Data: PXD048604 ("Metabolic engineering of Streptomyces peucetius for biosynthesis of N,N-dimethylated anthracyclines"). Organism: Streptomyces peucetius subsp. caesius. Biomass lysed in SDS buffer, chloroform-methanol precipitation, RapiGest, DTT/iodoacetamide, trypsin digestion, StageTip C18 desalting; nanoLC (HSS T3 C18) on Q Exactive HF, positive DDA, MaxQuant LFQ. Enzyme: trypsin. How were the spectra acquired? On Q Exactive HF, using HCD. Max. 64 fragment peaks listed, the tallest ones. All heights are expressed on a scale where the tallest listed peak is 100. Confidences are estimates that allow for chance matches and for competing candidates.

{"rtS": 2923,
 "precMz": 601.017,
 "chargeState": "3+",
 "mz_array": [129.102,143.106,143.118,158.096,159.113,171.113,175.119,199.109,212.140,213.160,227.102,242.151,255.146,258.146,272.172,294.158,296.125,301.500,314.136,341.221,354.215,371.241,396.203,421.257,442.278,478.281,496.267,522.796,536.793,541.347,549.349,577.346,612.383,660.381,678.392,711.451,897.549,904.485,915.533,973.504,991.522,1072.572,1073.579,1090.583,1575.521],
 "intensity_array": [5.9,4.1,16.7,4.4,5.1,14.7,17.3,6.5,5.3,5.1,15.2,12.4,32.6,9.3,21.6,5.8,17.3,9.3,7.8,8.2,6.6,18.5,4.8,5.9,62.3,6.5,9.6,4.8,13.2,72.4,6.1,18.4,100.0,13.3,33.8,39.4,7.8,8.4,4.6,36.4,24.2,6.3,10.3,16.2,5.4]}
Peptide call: LVAHGVTPESVVAVAVPR
How sure: very strong, 99%
Next best: none close
PTMs: none
Molecular formula: C81H137N23O23
Share of listed intensity explained: 92%
Cleavages seen: 14 of 17
Precursor neutral mass: 1800.029 Da
Order not shown by the fragments: L1-V2, A3-H4, P8-E9
Peak labels: internal-VA-CO = 143.118, y1-NH3+ = 158.096, internal-VA = 171.113, y1+ = 175.119, internal-TP = 199.109, b2+ = 213.160, internal-PE = 227.102, internal-AVA = 242.151, y2-NH3+ = 255.146, internal-GVT = 258.146, y2+ = 272.172, internal-HGV = 294.158, internal-PES-H2O = 296.125, internal-PES = 314.136, internal-VAVA = 341.221, y3-NH3+ = 354.215, y3+ = 371.241, b4+ = 421.257, y4+ = 442.278, b5+ = 478.281, b10++ = 496.267, b11-H2O++ = 536.793, y5+ = 541.347, a6+ = 549.349, b6+ = 577.346, y6+ = 612.383, b7-H2O+ = 660.381, b7+ = 678.392, y7+ = 711.451, y9+ = 897.549, b9+ = 904.485, b10-H2O+ = 973.504, b10+ = 991.522, b11-H2O+ = 1072.572, b11+ = 1090.583